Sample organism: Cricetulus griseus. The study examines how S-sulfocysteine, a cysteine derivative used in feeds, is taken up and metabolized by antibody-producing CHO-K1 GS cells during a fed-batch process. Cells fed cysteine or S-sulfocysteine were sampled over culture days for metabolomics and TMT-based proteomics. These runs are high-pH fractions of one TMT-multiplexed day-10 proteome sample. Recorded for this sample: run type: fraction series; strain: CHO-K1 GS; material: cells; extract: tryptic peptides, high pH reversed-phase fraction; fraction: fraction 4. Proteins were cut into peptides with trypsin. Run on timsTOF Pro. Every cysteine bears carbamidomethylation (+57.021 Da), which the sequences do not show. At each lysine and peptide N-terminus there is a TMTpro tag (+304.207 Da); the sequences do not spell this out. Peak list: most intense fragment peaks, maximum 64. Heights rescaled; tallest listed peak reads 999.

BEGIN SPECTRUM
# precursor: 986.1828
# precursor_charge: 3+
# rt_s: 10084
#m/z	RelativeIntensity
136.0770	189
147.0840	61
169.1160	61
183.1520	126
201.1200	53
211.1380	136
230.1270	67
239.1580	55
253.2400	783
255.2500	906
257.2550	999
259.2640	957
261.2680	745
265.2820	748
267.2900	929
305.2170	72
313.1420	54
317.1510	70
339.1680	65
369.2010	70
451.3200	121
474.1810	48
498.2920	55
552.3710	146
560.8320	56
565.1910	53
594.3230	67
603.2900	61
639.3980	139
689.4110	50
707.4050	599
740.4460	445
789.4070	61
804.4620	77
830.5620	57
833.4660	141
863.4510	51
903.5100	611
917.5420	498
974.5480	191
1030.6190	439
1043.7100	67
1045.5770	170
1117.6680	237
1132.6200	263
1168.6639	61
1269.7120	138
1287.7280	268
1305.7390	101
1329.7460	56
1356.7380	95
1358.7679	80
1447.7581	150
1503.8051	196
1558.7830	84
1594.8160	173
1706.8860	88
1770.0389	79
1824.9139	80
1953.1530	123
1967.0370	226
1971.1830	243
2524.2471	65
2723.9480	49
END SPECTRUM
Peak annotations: {"136.0770": "imm. Y", "451.3200": "y1", "498.2920": "internal PLISS", "552.3710": "y2", "594.3230": "b3", "639.3980": "y3", "707.4050": "b4", "740.4460": "y4", "804.4620": "b5", "903.5100": "y5", "917.5420": "b6", "974.5480": "y6", "1030.6190": "b7", "1045.5770": "y7", "1117.6680": "b8", "1132.6200": "y8", "1287.7280": "b10-H2O", "1305.7390": "b10", "1447.7581": "b11-H2O", "1594.8160": "b12", "1824.9139": "b14"}
Assignment: MASLPLISSTCEMVSAAYTSTK (99%)
Chemical formula: C115[13C]14H216N26[15N]4O41S3 | Calculated monoisotopic mass: 2955.5252 Da | Matched intensity: 35% | Order taken from the database: M1-S3, S9-T10, C11-E12, M13-V14